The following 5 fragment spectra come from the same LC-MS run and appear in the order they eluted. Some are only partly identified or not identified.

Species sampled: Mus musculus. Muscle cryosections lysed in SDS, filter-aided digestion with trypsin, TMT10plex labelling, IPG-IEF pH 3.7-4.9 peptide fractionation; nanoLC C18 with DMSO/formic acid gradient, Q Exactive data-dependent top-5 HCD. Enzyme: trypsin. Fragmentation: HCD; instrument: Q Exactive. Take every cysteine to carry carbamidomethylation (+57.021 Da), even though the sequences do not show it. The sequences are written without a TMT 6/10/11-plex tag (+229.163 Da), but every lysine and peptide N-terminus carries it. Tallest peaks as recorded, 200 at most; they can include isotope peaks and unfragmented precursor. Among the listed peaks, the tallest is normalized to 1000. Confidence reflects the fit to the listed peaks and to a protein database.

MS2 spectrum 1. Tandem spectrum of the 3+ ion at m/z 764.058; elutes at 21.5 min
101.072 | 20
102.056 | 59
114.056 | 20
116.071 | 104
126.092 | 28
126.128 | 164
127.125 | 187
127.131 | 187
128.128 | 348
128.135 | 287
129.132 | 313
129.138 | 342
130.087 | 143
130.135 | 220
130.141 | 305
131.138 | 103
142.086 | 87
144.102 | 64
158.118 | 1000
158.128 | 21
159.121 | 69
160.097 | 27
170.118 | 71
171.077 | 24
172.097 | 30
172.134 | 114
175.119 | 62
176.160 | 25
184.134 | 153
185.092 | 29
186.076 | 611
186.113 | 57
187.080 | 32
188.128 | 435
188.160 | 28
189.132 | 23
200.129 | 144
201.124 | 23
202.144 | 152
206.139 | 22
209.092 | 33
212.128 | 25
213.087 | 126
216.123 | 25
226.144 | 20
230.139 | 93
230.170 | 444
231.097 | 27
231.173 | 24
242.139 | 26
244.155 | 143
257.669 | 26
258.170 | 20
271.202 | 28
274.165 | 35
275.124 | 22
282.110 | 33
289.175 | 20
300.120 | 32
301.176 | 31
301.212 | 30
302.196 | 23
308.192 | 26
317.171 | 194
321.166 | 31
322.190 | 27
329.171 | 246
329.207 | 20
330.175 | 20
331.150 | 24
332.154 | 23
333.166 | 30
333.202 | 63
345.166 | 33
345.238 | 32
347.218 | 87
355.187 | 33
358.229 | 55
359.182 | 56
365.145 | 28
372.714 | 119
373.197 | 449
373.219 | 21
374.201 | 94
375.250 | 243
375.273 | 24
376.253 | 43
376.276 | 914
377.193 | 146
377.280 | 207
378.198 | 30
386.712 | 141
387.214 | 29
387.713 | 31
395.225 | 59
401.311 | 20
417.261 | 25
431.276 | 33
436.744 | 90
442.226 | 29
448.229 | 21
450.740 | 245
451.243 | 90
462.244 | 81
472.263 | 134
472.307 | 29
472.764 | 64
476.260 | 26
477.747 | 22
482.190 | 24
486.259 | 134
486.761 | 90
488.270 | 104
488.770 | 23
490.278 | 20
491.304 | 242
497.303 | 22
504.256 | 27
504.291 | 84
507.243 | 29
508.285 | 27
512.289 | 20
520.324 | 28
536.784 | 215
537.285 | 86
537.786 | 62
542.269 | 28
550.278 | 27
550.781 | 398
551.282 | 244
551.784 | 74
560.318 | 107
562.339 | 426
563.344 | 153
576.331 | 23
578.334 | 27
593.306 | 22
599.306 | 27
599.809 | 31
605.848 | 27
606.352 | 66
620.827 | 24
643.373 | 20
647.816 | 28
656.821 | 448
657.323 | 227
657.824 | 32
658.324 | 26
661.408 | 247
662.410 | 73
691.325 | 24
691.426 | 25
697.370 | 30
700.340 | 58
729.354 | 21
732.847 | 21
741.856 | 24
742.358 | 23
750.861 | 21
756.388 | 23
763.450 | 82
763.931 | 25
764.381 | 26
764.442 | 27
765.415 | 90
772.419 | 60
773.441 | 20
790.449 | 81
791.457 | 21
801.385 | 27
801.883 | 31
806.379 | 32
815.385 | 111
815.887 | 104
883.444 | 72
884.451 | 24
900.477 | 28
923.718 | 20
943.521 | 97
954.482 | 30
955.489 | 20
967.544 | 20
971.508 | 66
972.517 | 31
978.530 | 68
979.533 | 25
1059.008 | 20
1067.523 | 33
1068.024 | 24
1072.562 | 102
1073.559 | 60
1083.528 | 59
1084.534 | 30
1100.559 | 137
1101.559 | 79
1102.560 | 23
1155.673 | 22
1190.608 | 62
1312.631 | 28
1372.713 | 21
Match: QREEQAEPDSTEVADK, probability 75%
Interpreted peaks: 376.28 [y1]; 491.30 [y2]; 562.34 [y3]; 661.41 [y4]; 790.45 [y5]; 978.53 [y7]; 1190.61 [y9]; 358.23 [b1]; 257.67 [b2++]; 643.37 [b3]; 322.19 [b3++]; 772.42 [b4]; 386.71 [b4++]; 900.48 [b5]; 450.74 [b5++]; 971.51 [b6]; 486.26 [b6++]; 1100.56 [b7]; 550.78 [b7++]; 599.31 [b8++]; 1312.63 [b9]; 656.82 [b9++]; 700.34 [b10++]; 750.86 [b11++]; 815.39 [b12++]; 497.30 [b2-NH3]; 883.44 [b5-NH3]; 442.23 [b5-NH3++]; 954.48 [b6-NH3]; 477.75 [b6-NH3++]; 1083.53 [b7-NH3]; 542.27 [b7-NH3++]; 647.82 [b9-H2O++]; 691.33 [b10-H2O++]; 741.86 [b11-H2O++]; 806.38 [b12-H2O++]; 943.52 [a6]; 1072.56 [a7]; 282.11 [int(PDS-H2O)]; 300.12 [int(PDS)]; 101.07 [imm. Q]; 102.06 [imm. E]; 230.17 [intact tag]; 126.13 [tag reporter]; 127.13 [tag reporter]; 127.13 [tag reporter]; 128.13 [tag reporter]; 128.14 [tag reporter]; 129.13 [tag reporter]; 129.14 [tag reporter]; 130.14 [tag reporter]; 130.14 [tag reporter]; 131.14 [tag reporter]; 231.17 [intact tag iso1]; 377.28 [y1 iso1]; 387.21 [b4++ iso1]; 451.24 [b5++ iso1]; 486.76 [b6++ iso1]; 551.28 [b7++ iso1]; 551.78 [b7++ iso2]; 563.34 [y3 iso1]; 599.81 [b8++ iso1]; 657.32 [b9++ iso1]; 657.82 [b9++ iso2]; 658.32 [b9++ iso3]; 662.41 [y4 iso1]; 742.36 [b11-H2O++ iso1]; 791.46 [y5 iso1]; 815.89 [b12++ iso1]; 884.45 [b5-NH3 iso1]; 955.49 [b6-NH3 iso1]; 972.52 [b6 iso1]; 979.53 [y7 iso1]; 1073.56 [a7 iso1]; 1084.53 [b7-NH3 iso1]; 1101.56 [b7 iso1]; 1102.56 [b7 iso2]

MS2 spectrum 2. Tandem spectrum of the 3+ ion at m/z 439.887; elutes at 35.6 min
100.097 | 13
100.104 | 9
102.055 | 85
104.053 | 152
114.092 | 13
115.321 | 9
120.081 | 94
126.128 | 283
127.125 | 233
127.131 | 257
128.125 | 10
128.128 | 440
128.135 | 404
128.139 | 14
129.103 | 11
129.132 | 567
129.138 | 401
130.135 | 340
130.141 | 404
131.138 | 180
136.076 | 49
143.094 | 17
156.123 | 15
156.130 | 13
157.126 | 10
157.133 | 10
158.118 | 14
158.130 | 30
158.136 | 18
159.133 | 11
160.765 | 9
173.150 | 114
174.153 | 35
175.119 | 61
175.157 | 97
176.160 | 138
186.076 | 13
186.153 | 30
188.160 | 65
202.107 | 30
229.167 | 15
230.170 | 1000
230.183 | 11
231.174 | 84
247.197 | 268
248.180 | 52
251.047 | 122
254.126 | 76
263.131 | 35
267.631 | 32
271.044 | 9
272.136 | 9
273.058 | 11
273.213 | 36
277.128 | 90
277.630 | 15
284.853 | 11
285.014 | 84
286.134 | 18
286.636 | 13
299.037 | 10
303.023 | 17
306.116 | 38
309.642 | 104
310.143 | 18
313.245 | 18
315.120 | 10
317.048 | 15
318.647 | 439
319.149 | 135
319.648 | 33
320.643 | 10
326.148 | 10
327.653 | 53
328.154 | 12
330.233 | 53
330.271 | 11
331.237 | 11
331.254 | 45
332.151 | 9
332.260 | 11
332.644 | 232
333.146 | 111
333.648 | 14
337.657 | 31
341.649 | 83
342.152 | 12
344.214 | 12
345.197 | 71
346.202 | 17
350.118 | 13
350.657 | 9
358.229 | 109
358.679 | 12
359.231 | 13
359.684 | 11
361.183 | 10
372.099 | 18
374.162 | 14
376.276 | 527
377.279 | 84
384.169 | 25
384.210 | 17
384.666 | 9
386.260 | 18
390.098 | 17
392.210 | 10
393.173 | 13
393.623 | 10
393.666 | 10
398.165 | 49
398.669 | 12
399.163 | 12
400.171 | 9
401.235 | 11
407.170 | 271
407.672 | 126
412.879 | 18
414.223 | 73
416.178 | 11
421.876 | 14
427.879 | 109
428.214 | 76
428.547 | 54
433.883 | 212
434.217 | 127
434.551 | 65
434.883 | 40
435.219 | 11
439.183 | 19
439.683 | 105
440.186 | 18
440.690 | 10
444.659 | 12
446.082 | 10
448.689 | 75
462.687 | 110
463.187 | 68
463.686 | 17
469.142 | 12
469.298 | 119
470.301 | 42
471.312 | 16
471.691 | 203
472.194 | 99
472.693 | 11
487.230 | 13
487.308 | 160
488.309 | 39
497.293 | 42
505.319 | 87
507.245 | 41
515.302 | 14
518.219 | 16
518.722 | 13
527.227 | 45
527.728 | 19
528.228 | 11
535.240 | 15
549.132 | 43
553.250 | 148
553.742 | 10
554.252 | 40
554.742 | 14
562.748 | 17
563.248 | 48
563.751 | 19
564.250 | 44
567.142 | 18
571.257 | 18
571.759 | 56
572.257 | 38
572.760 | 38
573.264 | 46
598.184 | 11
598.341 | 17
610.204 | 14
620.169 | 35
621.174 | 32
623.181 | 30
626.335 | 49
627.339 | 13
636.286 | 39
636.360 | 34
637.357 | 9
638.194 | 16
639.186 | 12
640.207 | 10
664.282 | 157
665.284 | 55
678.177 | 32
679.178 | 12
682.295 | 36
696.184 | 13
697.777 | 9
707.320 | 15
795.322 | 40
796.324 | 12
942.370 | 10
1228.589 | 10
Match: DGLEMEK with a calcium ion in place of two protons (+37.947 Da) (unlocalised), probability 90%
Interpreted peaks: 376.28 [y1]; 505.32 [y2]; 636.36 [y3]; 487.23 [y6++]; 345.20 [b1]; 515.30 [b3]; 682.30 [b4]; 942.37 [b6]; 393.17 [y4-H2O++]; 393.67 [y4-NH3++]; 384.21 [b2-H2O]; 497.29 [b3-H2O]; 664.28 [b4-H2O]; 795.32 [b5-H2O]; 487.31 [a3]; 433.88 [precursor-H2O+++]; 469.14 [int(GLE[Cation:Ca]M)]; 102.06 [imm. E]; 104.05 [imm. M]; 230.17 [intact tag]; 126.13 [tag reporter]; 127.13 [tag reporter]; 127.13 [tag reporter]; 128.13 [tag reporter]; 128.13 [tag reporter]; 128.14 [tag reporter]; 128.14 [tag reporter]; 129.13 [tag reporter]; 129.14 [tag reporter]; 130.14 [tag reporter]; 130.14 [tag reporter]; 131.14 [tag reporter]; 231.17 [intact tag iso1]; 346.20 [b1 iso1]; 377.28 [y1 iso1]; 434.22 [precursor-H2O+++ iso1]; 434.55 [precursor-H2O+++ iso2]; 434.88 [precursor-H2O+++ iso3]; 488.31 [a3 iso1]; 665.28 [b4-H2O iso1]; 796.32 [b5-H2O iso1]

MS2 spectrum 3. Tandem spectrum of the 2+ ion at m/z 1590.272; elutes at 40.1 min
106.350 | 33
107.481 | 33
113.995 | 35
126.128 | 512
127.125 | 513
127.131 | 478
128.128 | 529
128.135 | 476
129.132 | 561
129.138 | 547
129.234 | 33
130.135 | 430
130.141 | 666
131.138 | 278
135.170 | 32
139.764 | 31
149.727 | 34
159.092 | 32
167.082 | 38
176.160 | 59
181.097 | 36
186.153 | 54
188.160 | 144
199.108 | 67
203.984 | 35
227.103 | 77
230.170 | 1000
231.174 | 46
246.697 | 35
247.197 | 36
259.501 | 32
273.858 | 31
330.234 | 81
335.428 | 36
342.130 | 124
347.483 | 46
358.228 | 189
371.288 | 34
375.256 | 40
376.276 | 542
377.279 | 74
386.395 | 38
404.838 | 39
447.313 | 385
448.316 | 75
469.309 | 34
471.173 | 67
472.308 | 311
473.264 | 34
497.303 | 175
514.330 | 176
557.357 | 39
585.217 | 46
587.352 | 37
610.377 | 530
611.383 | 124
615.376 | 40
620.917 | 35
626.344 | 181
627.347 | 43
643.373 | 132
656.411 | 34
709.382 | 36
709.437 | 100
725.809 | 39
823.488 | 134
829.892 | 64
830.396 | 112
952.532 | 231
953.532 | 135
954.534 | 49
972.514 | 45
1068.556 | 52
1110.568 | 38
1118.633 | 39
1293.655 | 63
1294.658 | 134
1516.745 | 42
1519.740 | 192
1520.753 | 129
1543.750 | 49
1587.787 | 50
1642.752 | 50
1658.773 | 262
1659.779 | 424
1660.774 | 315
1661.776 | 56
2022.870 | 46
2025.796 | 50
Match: QREPTMQWQEDPEPEDENVYAK picked at isotope +2, probability 99%
Elemental formula: C132[13C]8H211N33[15N]2O47S; Monoisotopic mass: 3176.5126 Da; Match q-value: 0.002
Interpreted peaks: 376.28 [y1]; 447.31 [y2]; 610.38 [y3]; 709.44 [y4]; 823.49 [y5]; 952.53 [y6]; 1293.66 [y9]; 1519.74 [y11]; 358.23 [b1]; 514.33 [b2]; 643.37 [b3]; 972.51 [b6]; 1543.75 [b10]; 1658.77 [b11]; 829.89 [b11++]; 497.30 [b2-NH3]; 626.34 [b3-NH3]; 330.23 [a1]; 615.38 [a3]; 181.10 [int(PT-H2O)]; 199.11 [int(PT)]; 227.10 [int(EP)]; 342.13 [int(EDP)]; 471.17 [int(EDPE)]; 585.22 [int(PEDEN)]; 159.09 [imm. W]; 230.17 [intact tag]; 126.13 [tag reporter]; 127.13 [tag reporter]; 127.13 [tag reporter]; 128.13 [tag reporter]; 128.14 [tag reporter]; 129.13 [tag reporter]; 129.14 [tag reporter]; 130.14 [tag reporter]; 130.14 [tag reporter]; 131.14 [tag reporter]; 231.17 [intact tag iso1]; 377.28 [y1 iso1]; 448.32 [y2 iso1]; 611.38 [y3 iso1]; 627.35 [b3-NH3 iso1]; 830.40 [b11++ iso1]; 953.53 [y6 iso1]; 954.53 [y6 iso2]; 1294.66 [y9 iso1]; 1520.75 [y11 iso1]; 1659.78 [b11 iso1]; 1660.77 [b11 iso2]; 1661.78 [b11 iso3]

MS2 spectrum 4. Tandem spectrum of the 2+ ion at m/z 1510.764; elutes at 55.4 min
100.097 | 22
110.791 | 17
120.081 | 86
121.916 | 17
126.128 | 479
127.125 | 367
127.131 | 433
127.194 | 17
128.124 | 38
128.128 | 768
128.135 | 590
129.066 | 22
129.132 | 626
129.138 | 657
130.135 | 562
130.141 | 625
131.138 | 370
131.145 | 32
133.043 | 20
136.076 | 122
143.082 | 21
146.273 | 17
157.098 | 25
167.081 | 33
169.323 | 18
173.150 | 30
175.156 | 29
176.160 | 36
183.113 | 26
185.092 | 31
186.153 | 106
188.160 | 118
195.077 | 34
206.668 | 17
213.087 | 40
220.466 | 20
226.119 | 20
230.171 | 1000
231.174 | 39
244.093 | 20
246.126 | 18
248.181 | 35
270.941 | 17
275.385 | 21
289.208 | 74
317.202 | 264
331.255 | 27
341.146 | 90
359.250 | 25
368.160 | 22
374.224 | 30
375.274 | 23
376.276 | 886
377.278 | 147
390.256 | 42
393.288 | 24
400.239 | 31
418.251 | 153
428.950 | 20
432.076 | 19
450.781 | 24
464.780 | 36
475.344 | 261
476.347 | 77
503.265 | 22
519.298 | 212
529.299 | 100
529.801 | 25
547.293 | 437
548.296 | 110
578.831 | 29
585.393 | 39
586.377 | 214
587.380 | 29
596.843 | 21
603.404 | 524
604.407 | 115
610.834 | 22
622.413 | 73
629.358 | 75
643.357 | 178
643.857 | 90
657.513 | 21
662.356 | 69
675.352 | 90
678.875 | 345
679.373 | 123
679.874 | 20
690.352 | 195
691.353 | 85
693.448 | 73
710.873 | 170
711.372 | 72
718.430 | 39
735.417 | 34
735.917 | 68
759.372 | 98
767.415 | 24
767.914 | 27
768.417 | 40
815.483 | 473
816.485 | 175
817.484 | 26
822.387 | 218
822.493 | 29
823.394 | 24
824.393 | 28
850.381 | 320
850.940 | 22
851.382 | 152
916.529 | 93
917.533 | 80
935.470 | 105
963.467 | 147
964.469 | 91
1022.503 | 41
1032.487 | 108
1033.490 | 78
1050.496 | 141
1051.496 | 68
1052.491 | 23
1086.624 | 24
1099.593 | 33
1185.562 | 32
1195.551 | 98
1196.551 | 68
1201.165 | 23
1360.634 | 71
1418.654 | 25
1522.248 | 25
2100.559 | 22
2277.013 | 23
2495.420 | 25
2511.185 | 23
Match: STEE[Methyl]CLSYFGVSETTGLTPDQVK, probability 90%
Elemental formula: C126[13C]8H212N28[15N]2O46S; Monoisotopic mass: 3019.5102 Da; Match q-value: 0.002
Interpreted peaks: 376.28 [y1]; 475.34 [y2]; 603.40 [y3]; 718.43 [y4]; 815.48 [y5]; 916.53 [y6]; 317.20 [b1]; 418.25 [b2]; 547.29 [b3]; 690.35 [b4]; 850.38 [b5]; 963.47 [b6]; 1050.50 [b7]; 1360.63 [b9]; 359.25 [y1-NH3]; 585.39 [y3-H2O]; 586.38 [y3-NH3]; 400.24 [b2-H2O]; 1032.49 [b7-H2O]; 1195.55 [b8-H2O]; 289.21 [a1]; 390.26 [a2]; 519.30 [a3]; 662.36 [a4]; 822.39 [a5]; 935.47 [a6]; 1022.50 [a7]; 157.10 [int(GV)]; 185.09 [int(PD-CO)]; 213.09 [int(PD)]; 244.09 [int(DQ)]; 341.15 [int(PDQ)]; 368.16 [int(YFG)]; 120.08 [imm. F]; 133.04 [imm. C(cam)]; 136.08 [imm. Y]; 230.17 [intact tag]; 126.13 [tag reporter]; 127.13 [tag reporter]; 127.13 [tag reporter]; 128.12 [tag reporter]; 128.13 [tag reporter]; 128.14 [tag reporter]; 129.13 [tag reporter]; 129.14 [tag reporter]; 130.14 [tag reporter]; 130.14 [tag reporter]; 131.14 [tag reporter]; 131.15 [tag reporter]; 231.17 [intact tag iso1]; 377.28 [y1 iso1]; 476.35 [y2 iso1]; 548.30 [b3 iso1]; 587.38 [y3-NH3 iso1]; 604.41 [y3 iso1]; 691.35 [b4 iso1]; 816.49 [y5 iso1]; 817.48 [y5 iso2]; 823.39 [a5 iso1]; 851.38 [b5 iso1]; 917.53 [y6 iso1]; 964.47 [b6 iso1]; 1033.49 [b7-H2O iso1]; 1051.50 [b7 iso1]; 1052.49 [b7 iso2]; 1196.55 [b8-H2O iso1]

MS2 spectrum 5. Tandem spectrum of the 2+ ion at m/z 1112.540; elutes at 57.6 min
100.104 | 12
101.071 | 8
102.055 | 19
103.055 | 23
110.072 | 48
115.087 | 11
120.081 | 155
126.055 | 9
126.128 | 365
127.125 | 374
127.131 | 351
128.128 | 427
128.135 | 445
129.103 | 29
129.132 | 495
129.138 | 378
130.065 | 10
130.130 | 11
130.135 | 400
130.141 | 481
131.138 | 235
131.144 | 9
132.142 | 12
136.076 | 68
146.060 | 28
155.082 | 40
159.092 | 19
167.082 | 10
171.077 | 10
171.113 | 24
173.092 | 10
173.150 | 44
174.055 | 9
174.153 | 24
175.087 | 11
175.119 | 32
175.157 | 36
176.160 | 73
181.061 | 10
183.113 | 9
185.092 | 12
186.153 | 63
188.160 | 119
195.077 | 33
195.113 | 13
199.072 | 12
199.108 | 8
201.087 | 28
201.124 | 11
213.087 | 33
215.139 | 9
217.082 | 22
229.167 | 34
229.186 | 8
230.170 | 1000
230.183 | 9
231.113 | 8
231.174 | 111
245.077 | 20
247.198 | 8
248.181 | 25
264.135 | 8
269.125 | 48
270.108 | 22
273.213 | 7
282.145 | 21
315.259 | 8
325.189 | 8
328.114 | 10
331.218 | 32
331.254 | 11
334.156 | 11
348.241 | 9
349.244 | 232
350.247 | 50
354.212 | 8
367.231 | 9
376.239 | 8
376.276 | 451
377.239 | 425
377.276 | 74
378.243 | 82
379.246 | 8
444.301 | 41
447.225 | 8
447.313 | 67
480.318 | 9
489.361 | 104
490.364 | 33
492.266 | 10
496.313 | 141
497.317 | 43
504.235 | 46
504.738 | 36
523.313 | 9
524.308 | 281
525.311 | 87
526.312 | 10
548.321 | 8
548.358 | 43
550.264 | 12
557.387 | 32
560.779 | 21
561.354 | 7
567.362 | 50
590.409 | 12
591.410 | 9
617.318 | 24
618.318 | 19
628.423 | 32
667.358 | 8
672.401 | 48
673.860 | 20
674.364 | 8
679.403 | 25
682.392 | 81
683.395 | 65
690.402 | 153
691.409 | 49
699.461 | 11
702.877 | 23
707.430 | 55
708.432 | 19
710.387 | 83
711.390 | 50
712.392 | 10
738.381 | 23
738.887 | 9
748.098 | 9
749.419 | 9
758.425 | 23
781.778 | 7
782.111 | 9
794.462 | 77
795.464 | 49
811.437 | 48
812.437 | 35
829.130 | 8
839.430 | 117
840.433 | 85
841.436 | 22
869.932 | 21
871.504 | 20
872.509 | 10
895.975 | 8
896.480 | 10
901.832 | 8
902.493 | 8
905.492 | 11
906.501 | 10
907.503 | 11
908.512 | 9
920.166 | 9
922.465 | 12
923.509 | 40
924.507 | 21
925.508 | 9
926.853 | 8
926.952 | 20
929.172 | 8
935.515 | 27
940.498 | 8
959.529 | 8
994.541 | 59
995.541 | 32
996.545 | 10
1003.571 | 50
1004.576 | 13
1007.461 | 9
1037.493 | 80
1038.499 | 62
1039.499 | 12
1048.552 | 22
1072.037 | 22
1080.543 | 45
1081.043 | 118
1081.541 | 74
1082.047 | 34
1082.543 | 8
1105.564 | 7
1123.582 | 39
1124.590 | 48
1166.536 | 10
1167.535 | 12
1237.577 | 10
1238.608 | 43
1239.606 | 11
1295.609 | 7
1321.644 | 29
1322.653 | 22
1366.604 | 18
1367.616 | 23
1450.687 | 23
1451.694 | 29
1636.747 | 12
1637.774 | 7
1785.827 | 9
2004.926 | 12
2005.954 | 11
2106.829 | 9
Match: FFWEM[Oxidation]DEAESW[Dioxidation]IK, probability 90%
Elemental formula: C98[13C]8H148N18[15N]2O30S; Monoisotopic mass: 2223.0600 Da; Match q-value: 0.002
Interpreted peaks: 376.28 [y1]; 489.36 [y2]; 707.43 [y3]; 794.46 [y4]; 923.51 [y5]; 994.54 [y6]; 1123.58 [y7]; 1238.61 [y8]; 377.24 [b1]; 524.31 [b2]; 710.39 [b3]; 839.43 [b4]; 690.40 [y3-NH3]; 905.49 [y5-H2O]; 1105.56 [y7-H2O]; 1321.64 [y9-CH4SO]; 1450.69 [y10-CH4SO]; 922.47 [b5-CH4SO]; 1037.49 [b6-CH4SO]; 1166.54 [b7-CH4SO]; 1237.58 [b8-CH4SO]; 349.24 [a1]; 496.31 [a2]; 682.39 [a3]; 811.44 [a4]; 1080.54 [precursor-CH4SO++]; 173.09 [int(EA-CO)]; 199.07 [int(ES-H2O)]; 201.09 [int(EA)]; 217.08 [int(ES)]; 245.08 [int(DE)]; 334.16 [int(FW)]; 102.06 [imm. E]; 120.08 [imm. F]; 159.09 [imm. W]; 230.17 [intact tag]; 126.13 [tag reporter]; 127.13 [tag reporter]; 127.13 [tag reporter]; 128.13 [tag reporter]; 128.14 [tag reporter]; 129.13 [tag reporter]; 129.14 [tag reporter]; 130.13 [tag reporter]; 130.14 [tag reporter]; 130.14 [tag reporter]; 131.14 [tag reporter]; 131.14 [tag reporter]; 132.14 [tag reporter iso1]; 231.17 [intact tag iso1]; 350.25 [a1 iso1]; 377.28 [y1 iso1]; 378.24 [b1 iso1]; 379.25 [b1 iso2]; 490.36 [y2 iso1]; 497.32 [a2 iso1]; 525.31 [b2 iso1]; 526.31 [b2 iso2]; 683.40 [a3 iso1]; 691.41 [y3-NH3 iso1]; 708.43 [y3 iso1]; 711.39 [b3 iso1]; 712.39 [b3 iso2]; 795.46 [y4 iso1]; 812.44 [a4 iso1]; 840.43 [b4 iso1]; 841.44 [b4 iso2]; 906.50 [y5-H2O iso1]; 907.50 [y5-H2O iso2]; 908.51 [y5-H2O iso3]; 924.51 [y5 iso1]; 925.51 [y5 iso2]; 995.54 [y6 iso1]; 996.55 [y6 iso2]; 1038.50 [b6-CH4SO iso1]; 1039.50 [b6-CH4SO iso2]; 1124.59 [y7 iso1]; 1167.54 [b7-CH4SO iso1]; 1239.61 [y8 iso1]; 1322.65 [y9-CH4SO iso1]; 1451.69 [y10-CH4SO iso1]